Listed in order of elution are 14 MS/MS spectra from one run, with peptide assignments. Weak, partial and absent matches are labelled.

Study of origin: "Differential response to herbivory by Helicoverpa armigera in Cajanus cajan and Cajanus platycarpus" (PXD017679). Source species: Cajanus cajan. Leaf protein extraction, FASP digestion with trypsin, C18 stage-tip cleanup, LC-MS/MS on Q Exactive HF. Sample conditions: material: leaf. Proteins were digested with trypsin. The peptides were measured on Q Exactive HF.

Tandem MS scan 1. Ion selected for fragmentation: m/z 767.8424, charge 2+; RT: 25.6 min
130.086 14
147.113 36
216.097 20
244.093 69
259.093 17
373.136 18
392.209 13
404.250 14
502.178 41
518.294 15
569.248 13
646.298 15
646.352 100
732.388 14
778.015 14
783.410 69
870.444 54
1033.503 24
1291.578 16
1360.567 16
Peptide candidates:
* NEEEYSHGANSGLK (prob. 99%)
Monoisotopic mass: 1533.6696 Da
Error: +0.4 ppm
Species: Cajanus cajan
Measured neutral mass: 1533.670 Da
Assigned peaks: 646.352 y_7+, 244.093 b_2+, 783.410 y_8+, 870.444 y_9+, 502.178 b_4+, 147.113 y_1+, 1033.503 y_10+, 216.097 a_2+, 373.136 b_3+, 259.093 int(EE), 518.294 y_5+, 646.298 y_12++, 130.086 y_1-NH3+, 404.250 y_4+, 392.209 y_8++

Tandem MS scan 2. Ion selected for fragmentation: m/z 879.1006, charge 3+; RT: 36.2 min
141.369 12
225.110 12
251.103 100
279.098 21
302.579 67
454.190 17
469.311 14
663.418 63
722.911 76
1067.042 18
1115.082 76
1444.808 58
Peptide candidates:
* DYQPSASEPSEPPAKETSAPPPPKK (prob. 60%)
Measured neutral mass: 2634.280 Da
Assigned peaks: 251.103 a_2+, 1115.082 y_22++, 722.911 y_14++, 663.418 y_6+, 1444.808 y_14+, 279.098 b_2+, 469.311 y_4+

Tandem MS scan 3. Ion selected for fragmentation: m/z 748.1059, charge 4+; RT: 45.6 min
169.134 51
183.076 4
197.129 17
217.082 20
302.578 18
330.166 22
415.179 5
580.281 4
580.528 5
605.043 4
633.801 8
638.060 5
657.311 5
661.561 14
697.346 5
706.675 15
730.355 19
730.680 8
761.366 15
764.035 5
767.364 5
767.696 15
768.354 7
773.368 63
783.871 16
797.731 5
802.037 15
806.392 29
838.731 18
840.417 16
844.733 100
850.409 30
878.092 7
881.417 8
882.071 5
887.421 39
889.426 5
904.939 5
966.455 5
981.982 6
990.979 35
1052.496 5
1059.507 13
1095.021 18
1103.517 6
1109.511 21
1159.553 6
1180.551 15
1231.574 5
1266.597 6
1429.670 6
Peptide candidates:
* KTEKEVQEEEQAHLETAHAEVDQPVD (prob. 90%)
Monoisotopic mass: 2988.3949 Da
Error: -0.1 ppm
Species: Cajanus cajan
Measured neutral mass: 2988.394 Da
Assigned peaks: 844.733 b_22+++, 773.368 b_20+++, 169.134 int(PV-CO), 887.421 b_23+++, 990.979 b_17++, 806.392 b_21+++, 330.166 y_3+, 730.355 b_19+++, 1095.021 b_19++, 197.129 int(PV), 840.417 b_14++, 783.871 b_13++, 706.675 b_18+++, 1059.507 b_18++, 1429.670 b_12+, 1266.597 b_22++, 1159.553 b_20++, 981.982 b_17-H2O++, 904.939 b_15++

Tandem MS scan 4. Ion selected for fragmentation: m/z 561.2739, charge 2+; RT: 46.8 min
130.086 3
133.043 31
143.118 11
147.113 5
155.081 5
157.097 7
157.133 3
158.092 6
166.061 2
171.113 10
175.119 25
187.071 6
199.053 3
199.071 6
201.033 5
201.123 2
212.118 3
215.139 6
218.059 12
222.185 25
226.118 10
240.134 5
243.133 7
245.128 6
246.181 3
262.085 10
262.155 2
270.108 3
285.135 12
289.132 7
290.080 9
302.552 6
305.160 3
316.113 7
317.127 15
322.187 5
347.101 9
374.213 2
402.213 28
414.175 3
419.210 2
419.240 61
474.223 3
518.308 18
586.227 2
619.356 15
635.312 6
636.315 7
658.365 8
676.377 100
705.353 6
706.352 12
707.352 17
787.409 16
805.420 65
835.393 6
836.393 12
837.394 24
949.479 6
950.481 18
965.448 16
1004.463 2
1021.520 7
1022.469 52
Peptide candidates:
* VGC(+57.02)EGTVPFR (prob. 99%)
Monoisotopic mass: 1120.5335 Da
Error: -0.3 ppm
Species: Cajanus cajan
Measured neutral mass: 1120.533 Da
Assigned peaks: 676.377 y_6+, 805.420 y_7+, 419.240 y_3+, 1022.469 y_9+, 133.043 C(cam) immonium, 402.213 y_3-NH3+, 175.119 y_1+, 518.308 y_4+, 787.409 y_7-H2O+, 965.448 y_8+, 619.356 y_5+, 317.127 b_3+, 218.059 int(GC(+57.02)), 262.085 int(C(+57.02)E-CO), 347.101 int(GC(+57.02)E), 290.080 int(C(+57.02)E), 658.365 y_6-H2O+, 157.097 b_2+, 289.132 a_3+, 158.092 y_1-NH3+, 187.071 int(EG), 245.128 int(PF), 322.187 y_2+, 305.160 y_2-NH3+, 474.223 y_8-H2O++, 586.227 b_6-H2O+, 1004.463 y_9-H2O+, 201.123 int(TV)

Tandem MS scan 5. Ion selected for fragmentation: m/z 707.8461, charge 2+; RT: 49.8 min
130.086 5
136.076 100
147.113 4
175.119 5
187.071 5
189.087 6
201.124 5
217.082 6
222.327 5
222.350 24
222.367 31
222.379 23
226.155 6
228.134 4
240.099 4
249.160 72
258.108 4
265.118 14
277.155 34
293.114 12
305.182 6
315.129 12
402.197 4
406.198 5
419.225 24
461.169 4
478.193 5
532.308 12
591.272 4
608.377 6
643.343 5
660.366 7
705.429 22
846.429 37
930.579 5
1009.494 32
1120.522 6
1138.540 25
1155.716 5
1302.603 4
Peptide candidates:
* LYEYGEQLNSAK (prob. 99%)
Monoisotopic mass: 1413.6776 Da
Error: +0.0 ppm
Species: Cajanus cajan
Measured neutral mass: 1413.678 Da
Assigned peaks: 136.076 Y immonium, 249.160 a_2+, 846.429 y_8+, 277.155 b_2+, 1009.494 y_9+, 1138.540 y_10+, 419.225 y_4+, 265.118 int(YE-CO), 315.129 int(GEQ), 293.114 int(YE), 532.308 y_5+, 660.366 y_6+, 1120.522 y_10-H2O+, 305.182 y_3+, 478.193 int(YGEQ), 201.124 y_2-NH3+, 130.086 y_1-NH3+, 187.071 int(GE), 406.198 b_3+, 643.343 y_6-NH3+, 147.113 y_1+, 402.197 y_4-NH3+, 228.134 int(LN), 258.108 int(EQ), 240.099 int(EQ-H2O)

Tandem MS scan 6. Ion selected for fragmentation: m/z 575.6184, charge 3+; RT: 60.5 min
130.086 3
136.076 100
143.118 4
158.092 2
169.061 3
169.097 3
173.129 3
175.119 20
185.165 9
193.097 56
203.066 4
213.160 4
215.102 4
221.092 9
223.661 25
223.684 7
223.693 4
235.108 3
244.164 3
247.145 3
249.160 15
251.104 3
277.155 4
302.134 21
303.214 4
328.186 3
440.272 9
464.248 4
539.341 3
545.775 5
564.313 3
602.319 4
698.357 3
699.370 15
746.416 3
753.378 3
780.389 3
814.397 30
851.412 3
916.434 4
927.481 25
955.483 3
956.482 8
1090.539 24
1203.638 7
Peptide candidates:
* GYSDVLYLDC(+57.02)VHKR (prob. 99%)
Monoisotopic mass: 1723.8352 Da
Error: -1.1 ppm
Species: Cajanus cajan
Measured neutral mass: 1723.833 Da
Assigned peaks: 136.076 Y immonium, 193.097 a_2+, 814.397 y_6+, 927.481 y_7+, 1090.539 y_8+, 302.134 int(SDV), 175.119 y_1+, 699.370 y_5+, 249.160 int(LY-CO), 185.165 int(VL-CO), 221.092 b_2+, 440.272 y_3+, 1203.638 y_9+, 545.775 y_8++, 277.155 int(LY), 464.248 y_7++, 602.319 y_9++, 215.102 int(DV), 213.160 int(VL), 303.214 y_2+, 203.066 int(SD), 539.341 y_4+, 251.104 int(YS), 328.186 int(DVL), 158.092 y_1-NH3+

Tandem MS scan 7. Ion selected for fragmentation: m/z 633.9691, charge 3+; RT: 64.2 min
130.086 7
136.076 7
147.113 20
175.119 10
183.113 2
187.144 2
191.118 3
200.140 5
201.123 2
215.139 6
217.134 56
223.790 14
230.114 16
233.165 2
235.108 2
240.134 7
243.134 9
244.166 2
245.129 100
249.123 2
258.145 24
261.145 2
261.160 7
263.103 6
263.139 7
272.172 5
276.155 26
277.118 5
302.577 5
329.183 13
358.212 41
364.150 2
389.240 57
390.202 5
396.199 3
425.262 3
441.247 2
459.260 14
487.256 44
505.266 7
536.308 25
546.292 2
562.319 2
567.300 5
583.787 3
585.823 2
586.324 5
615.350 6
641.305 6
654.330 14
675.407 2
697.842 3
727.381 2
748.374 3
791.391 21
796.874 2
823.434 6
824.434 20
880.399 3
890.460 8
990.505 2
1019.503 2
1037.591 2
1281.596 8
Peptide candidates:
* AAFDTIDFEVHSGTHPR (prob. 90%)
Monoisotopic mass: 1898.8911 Da
Error: -3.0 ppm
Measured neutral mass: 1898.885 Da
Assigned peaks: 791.391 y_7+, 654.330 y_6+, 175.119 y_1+, 890.460 y_8+, 1281.596 y_11+, 641.305 y_11++, 567.300 y_5+, 272.172 y_2+, 748.374 y_13++, 697.842 y_12++, 583.787 y_10++, 396.199 y_7++, 796.874 y_14-H2O++, 1019.503 y_9+

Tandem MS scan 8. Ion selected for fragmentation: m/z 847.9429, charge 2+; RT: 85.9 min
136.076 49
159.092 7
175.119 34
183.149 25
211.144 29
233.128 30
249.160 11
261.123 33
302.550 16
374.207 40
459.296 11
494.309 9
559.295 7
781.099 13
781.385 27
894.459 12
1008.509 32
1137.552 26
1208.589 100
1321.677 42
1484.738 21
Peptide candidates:
* LPYIAENLTYVAGDR (prob. 99%)
Monoisotopic mass: 1693.8675 Da
Error: +2.2 ppm
Species: Cajanus cajan
Measured neutral mass: 1693.871 Da
Assigned peaks: 1208.589 y_11+, 136.076 Y immonium, 1321.677 y_12+, 374.207 b_3+, 175.119 y_1+, 261.123 int(PY), 1008.509 y_9+, 233.128 int(PY-CO), 211.144 b_2+, 781.385 y_7+, 1137.552 y_10+, 183.149 a_2+, 1484.738 y_13+, 894.459 y_8+

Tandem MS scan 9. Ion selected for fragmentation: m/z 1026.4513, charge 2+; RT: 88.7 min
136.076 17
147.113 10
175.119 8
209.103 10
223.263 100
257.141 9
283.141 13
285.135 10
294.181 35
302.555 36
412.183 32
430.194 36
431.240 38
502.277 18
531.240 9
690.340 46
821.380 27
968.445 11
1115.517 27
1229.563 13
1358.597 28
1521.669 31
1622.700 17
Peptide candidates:
* GDKETYENFFMGMAHFK (prob. 99%)
Monoisotopic mass: 2050.8917 Da
Error: -1.8 ppm
Species: Cajanus cajan
Measured neutral mass: 2050.888 Da
Assigned peaks: 690.340 y_6+, 431.240 y_3+, 430.194 b_4+, 294.181 y_2+, 412.183 b_4-H2O+, 1521.669 y_12+, 1358.597 y_11+, 821.380 y_7+, 1115.517 y_9+, 502.277 y_4+, 1622.700 y_13+, 136.076 Y immonium, 283.141 b_3-H2O+, 1229.563 y_10+, 968.445 y_8+, 285.135 int(HF), 147.113 y_1+, 209.103 int(AH), 531.240 b_5+, 257.141 int(HF-CO)

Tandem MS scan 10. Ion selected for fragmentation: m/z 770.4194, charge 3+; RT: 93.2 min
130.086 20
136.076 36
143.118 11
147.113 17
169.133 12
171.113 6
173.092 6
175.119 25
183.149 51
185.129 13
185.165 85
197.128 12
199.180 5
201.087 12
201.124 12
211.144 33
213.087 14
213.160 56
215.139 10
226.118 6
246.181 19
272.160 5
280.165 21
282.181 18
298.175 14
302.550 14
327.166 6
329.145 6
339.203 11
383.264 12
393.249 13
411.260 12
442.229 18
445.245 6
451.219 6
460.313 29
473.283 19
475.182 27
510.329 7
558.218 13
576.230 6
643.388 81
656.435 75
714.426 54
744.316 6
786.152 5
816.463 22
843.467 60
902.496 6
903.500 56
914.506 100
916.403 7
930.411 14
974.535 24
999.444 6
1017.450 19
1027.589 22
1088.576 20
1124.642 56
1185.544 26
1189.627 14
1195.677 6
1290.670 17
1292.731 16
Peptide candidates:
* VLLGSVTSYVTTNASC(+57.02)PVTIVK (prob. 99%)
Monoisotopic mass: 2308.2348 Da
Error: +0.7 ppm
Species: Cajanus cajan
Measured neutral mass: 2308.236 Da
Assigned peaks: 185.165 a_2+, 656.435 y_6+, 213.160 b_2+, 903.500 y_8+, 136.076 Y immonium, 460.313 y_4+, 974.535 y_9+, 816.463 y_7+, 280.165 int(PVT-H2O), 130.086 y_1-NH3+, 1088.576 y_10+, 246.181 y_2+, 147.113 y_1+, 1290.670 y_12+, 1189.627 y_11+, 298.175 int(PVT), 411.260 int(PVTI), 383.264 b_4+, 510.329 int(PVTIV), 902.496 b_9-H2O+, 451.219 int(VTSY)

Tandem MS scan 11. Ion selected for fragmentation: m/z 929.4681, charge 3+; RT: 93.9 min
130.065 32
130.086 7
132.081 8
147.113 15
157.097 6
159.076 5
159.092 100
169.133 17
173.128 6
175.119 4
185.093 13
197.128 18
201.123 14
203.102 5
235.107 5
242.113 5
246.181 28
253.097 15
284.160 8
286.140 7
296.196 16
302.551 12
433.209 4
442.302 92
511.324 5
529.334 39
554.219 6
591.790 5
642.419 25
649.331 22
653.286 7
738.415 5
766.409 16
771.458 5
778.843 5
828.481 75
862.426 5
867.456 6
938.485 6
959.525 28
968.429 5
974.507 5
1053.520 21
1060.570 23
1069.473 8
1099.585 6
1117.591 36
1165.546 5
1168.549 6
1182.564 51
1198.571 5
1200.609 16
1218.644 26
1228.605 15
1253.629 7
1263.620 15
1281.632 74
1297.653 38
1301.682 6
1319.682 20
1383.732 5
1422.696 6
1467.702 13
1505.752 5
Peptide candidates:
* ISLSEVHTADEVWTTGTMGELSPVVK (prob. 99%)
Monoisotopic mass: 2785.3844 Da
Error: -0.7 ppm
Species: Cajanus cajan
Measured neutral mass: 2785.382 Da
Assigned peaks: 159.092 W immonium, 442.302 y_4+, 828.481 y_8+, 1281.632 b_12+, 1182.564 b_11+, 529.334 y_5+, 1117.591 y_11+, 959.525 y_9+, 246.181 y_2+, 1218.644 y_12+, 642.419 y_6+, 1060.570 y_10+, 1053.520 b_10+, 1319.682 y_13+, 197.128 int(PV), 169.133 int(PV-CO), 766.409 b_7+, 296.196 b_3-H2O+, 1263.620 b_12-H2O+, 147.113 y_1+, 201.123 b_2+, 185.093 int(SP), 1467.702 b_13+, 284.160 int(SPV), 130.086 y_1-NH3+, 1253.629 a_12+, 173.128 y_3++, 1099.585 y_11-H2O+, 1301.682 y_13-H2O+, 867.456 b_8+, 157.097 int(SP-CO), 591.790 b_11++, 511.324 y_5-H2O+, 203.102 int(TT), 738.415 a_7+, 771.458 y_7+, 159.076 int(TG)

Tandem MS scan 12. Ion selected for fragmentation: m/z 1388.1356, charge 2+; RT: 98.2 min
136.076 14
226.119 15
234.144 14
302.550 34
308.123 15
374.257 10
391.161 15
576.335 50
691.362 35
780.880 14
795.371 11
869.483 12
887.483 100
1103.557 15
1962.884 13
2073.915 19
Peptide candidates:
* YGSYTLQFADDFTYTDPVDGSVVSK (prob. 90%)
Monoisotopic mass: 2774.2599 Da
Error: -1.2 ppm
Species: Cajanus cajan
Measured neutral mass: 2774.257 Da
Assigned peaks: 887.483 y_9+, 576.335 y_6+, 691.362 y_7+, 2073.915 y_19-NH3+, 1103.557 y_11+, 308.123 b_3+, 136.076 Y immonium, 234.144 y_2+, 1962.884 y_18+, 795.371 b_7-H2O+

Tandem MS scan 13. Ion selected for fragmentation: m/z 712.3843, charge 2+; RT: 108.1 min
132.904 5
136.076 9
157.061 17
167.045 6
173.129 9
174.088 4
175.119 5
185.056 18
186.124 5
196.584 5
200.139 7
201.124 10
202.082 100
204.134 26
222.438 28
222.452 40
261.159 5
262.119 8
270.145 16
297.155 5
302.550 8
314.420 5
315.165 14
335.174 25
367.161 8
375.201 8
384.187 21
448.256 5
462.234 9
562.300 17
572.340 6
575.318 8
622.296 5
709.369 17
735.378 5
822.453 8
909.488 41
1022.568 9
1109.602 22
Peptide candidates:
* SNLSLSLFNLMGK (prob. 99%)
Monoisotopic mass: 1422.7541 Da
Error: -0.0 ppm
Species: Cajanus cajan
Measured neutral mass: 1422.754 Da
Assigned peaks: 202.082 b_2+, 909.488 y_8+, 204.134 y_2+, 335.174 y_3+, 1109.602 y_10+, 384.187 b_4-H2O+, 185.056 b_2-NH3+, 709.369 y_6+, 562.300 y_5+, 315.165 b_3+, 201.124 int(LS), 1022.568 y_9+, 173.129 int(LS-CO), 462.234 int(SLFN), 262.119 int(FN), 375.201 int(LFN), 822.453 y_7+, 186.124 y_2-H2O+, 261.159 int(LF), 448.256 y_4+, 297.155 b_3-H2O+, 174.088 a_2+

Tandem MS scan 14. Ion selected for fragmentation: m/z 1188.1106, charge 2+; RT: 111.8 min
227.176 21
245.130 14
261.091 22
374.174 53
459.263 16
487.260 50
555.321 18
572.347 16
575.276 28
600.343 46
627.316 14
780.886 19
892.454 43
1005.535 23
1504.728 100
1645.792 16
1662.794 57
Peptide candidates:
* LLMELIGTPSEADLGFLNENAK (prob. 90%)
Monoisotopic mass: 2374.2090 Da
Error: -1.0 ppm
Species: Cajanus cajan
Measured neutral mass: 2374.207 Da
Assigned peaks: 1504.728 y_14+, 1662.794 y_16+, 374.174 int(LME), 487.260 b_4+, 600.343 b_5+, 892.454 y_8+, 575.276 y_5+, 1005.535 y_9+, 261.091 int(ME), 227.176 b_2+, 572.347 a_5+, 459.263 a_4+, 245.130 int(LM)